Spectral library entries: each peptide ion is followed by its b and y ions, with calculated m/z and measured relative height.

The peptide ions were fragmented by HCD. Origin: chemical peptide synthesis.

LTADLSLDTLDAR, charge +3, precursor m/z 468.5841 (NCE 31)
175.119 37 y1
215.139 49 b2
237.637 4 y4^2
246.156 100 y2
286.176 5 b3
361.183 30 y3
401.203 16 b4
474.267 10 y4
575.315 12 y5
601.319 10 b6
690.342 21 y6
803.426 6 y7

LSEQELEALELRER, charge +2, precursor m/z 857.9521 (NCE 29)
175.119 61 y1
201.123 9 b2
304.162 12 y2
443.759 26 y7^2
458.225 11 b4
460.263 5 y3
508.280 3 y8^2
564.822 55 y9^2
573.347 55 y4
587.267 32 b5
629.344 5 y10^2
693.373 100 y11^2
700.351 11 b6
702.389 11 y5
757.894 33 y12^2
801.410 36 y13^2
815.473 9 y6
829.394 24 b7
886.510 53 y7
900.431 11 b8
1013.515 4 b9
1015.553 15 y8
1128.637 17 y9
1142.558 4 b10
1257.680 10 y10
1411.743 5 b12
1540.785 30 b13

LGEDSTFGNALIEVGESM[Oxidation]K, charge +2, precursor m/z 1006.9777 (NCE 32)
147.113 13 y1
171.113 21 b2
294.148 16 y2
300.155 16 b3
381.180 43 y3
415.182 37 b4
502.214 8 b5
567.244 100 y5
666.313 47 y6
750.330 7 b7
795.355 60 y7
908.439 35 y8
992.432 11 b10
1021.523 24 y9
1092.561 15 y10
1206.604 8 y11
1263.625 33 y12
1410.693 16 y13
1511.741 10 y14

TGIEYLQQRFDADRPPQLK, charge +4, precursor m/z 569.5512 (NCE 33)
147.113 100 y1
159.076 76 b2
260.197 27 y2
369.735 16 y6^2
462.767 33 y8^2
564.266 7 b5
571.313 17 y14^3
582.361 30 y5
625.667 27 y15^3
671.865 13 y11^2
676.336 10 b11^2
735.894 34 y12^2
738.462 18 y6
799.924 79 y13^2
805.409 12 b7
856.466 85 y14^2
924.526 21 y8
937.997 77 y15^2
944.471 18 b16^2
1002.518 13 y16^2

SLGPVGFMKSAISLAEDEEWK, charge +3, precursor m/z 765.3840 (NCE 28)
147.113 8 y1
201.123 32 b2
258.145 9 b3
333.192 16 y2
453.696 2 y7^2
454.266 8 b5
459.249 1 b9^2
462.235 5 y3
502.765 3 b10^2
510.238 4 y8^2
511.287 1 b6
538.284 7 b11^2
553.754 4 y9^2
591.277 10 y4
594.826 5 b12^2
610.296 1 y10^2
638.342 8 b13^2
658.356 5 b7
694.884 1 b14^2
706.304 18 y5
730.403 2 b15^2
753.378 6 y13^2
789.396 7 b8
818.898 5 y14^2
835.347 52 y6
892.432 7 y15^2
906.384 100 y7
917.491 3 b9
920.943 33 y16^2
970.477 8 y17^2
1004.523 4 b10
1019.004 15 y18^2
1019.468 38 y8
1047.514 61 y19^2
1075.560 25 b11
1106.500 53 y9
1188.645 11 b12
1219.584 11 y10
1275.677 5 b13
1377.653 5 y12

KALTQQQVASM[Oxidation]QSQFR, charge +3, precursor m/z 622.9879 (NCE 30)
175.119 23 y1
200.139 11 b2
271.668 7 b5^2
313.223 33 b3
322.187 27 y2
333.172 4 y5^2
335.698 39 b6^2
399.727 68 b7^2
406.690 21 y6^2
414.271 16 b4
449.261 25 b8^2
450.206 14 y7^2
450.246 14 y3
484.780 7 b9^2
485.724 8 y8^2
528.296 4 b10^2
535.258 3 y9^2
537.278 76 y4
542.330 38 b5
665.337 88 y5
670.388 47 b6
798.447 95 b7
812.372 34 y6
897.515 41 b8
899.404 98 y7
968.552 27 b9
970.441 100 y8
1055.584 7 b10
1069.510 20 y9
1197.568 4 y10
1202.620 3 b11

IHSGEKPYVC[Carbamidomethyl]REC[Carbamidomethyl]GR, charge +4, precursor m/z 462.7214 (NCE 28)
175.119 1 y1
251.150 23 b2
326.674 1 b6^2
338.182 2 b3
375.201 1 b7^2
392.171 2 y3
395.204 1 b4
399.515 26 y9^3
419.176 3 y6^2
442.213 4 y10^3
443.224 1 b11^3
456.732 1 b8^2
468.711 11 y7^2
485.227 1 y11^3
486.238 1 b12^3
504.234 7 y12^3
521.214 2 y4
524.246 6 b5
533.245 100 y13^3
550.242 20 y8^2
578.931 25 y14^3
598.769 69 y9^2
652.341 3 b6
662.816 4 y10^2
727.337 1 y11^2
755.848 3 y12^2
799.364 2 y13^2

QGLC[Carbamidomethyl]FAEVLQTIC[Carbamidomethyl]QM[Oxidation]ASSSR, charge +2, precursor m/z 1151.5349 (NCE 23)
175.119 14 y1
262.151 13 y2
299.171 4 b3
349.183 29 y3
436.215 29 y4
459.202 4 b4
507.252 19 y5
606.270 4 b5
654.288 19 y6
677.308 13 b6
782.346 23 y7
806.350 22 b7
905.419 40 b8
942.377 100 y8
1002.453 22 y17^2
1018.503 34 b9
1055.461 33 y9
1058.995 3 y18^2
1146.561 24 b10
1156.509 68 y10
1247.609 11 b11
1284.567 64 y11
1360.693 12 b12
1397.651 50 y12
1496.720 20 y13
1520.724 4 b13
1625.762 8 y14
1696.799 3 y15

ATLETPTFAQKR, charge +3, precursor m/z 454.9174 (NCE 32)
173.092 20 b2
175.119 13 y1
216.140 3 y3^2
251.658 1 y4^2
303.214 5 y2
325.193 6 y5^2
375.716 10 y6^2
424.243 100 y7^2
431.272 10 y3
474.767 38 y8^2
502.310 27 y4
516.266 1 b5
539.288 11 y9^2
595.830 6 y10^2
646.354 1 y11^2
649.378 36 y5
750.426 28 y6
847.478 61 y7
948.526 14 y8
1060.531 1 b10
1077.569 5 y9

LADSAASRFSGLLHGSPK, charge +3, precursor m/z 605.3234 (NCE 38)
147.113 22 y1
185.128 50 b2
244.166 100 y2
263.143 2 y5^2
300.155 12 b3
331.198 27 y3
387.187 2 b4
388.219 36 y4
525.278 28 y5
638.362 11 y6
643.354 12 y12^2
678.873 16 y13^2
714.391 16 y14^2
757.907 39 y15^2
808.468 3 y8
815.421 53 y16^2
850.939 45 y17^2
895.500 8 y9
1042.568 6 y10
1063.517 16 b11
1176.601 27 b12

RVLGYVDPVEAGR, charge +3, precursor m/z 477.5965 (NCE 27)
175.119 3 y1
232.140 4 y2
256.177 2 b2
266.148 2 y5^2
295.176 1 b5^2
303.178 17 y3
314.674 88 y6^2
344.711 2 b6^2
369.261 6 b3
372.188 15 y7^2
402.224 4 b7^2
426.282 18 b4
432.220 70 y4
450.751 9 b8^2
531.289 31 y5
564.806 1 b10^2
589.346 100 b5
600.325 1 b11^2
628.341 98 y6
688.414 30 b6
743.368 24 y7
803.441 76 b7
842.437 1 y8
900.494 3 b8
999.562 1 b9

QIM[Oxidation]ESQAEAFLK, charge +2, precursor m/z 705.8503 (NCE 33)
147.113 64 y1
242.150 30 b2
260.197 68 y2
389.185 10 b3
407.265 65 y3
478.302 77 y4
518.228 5 b4
585.279 5 y10^2
605.260 4 b5
607.345 41 y5
678.382 73 y6
804.356 4 b7
806.441 40 y7
893.473 100 y8
933.398 2 b8
1022.515 83 y9
1169.551 50 y10
1282.635 3 y11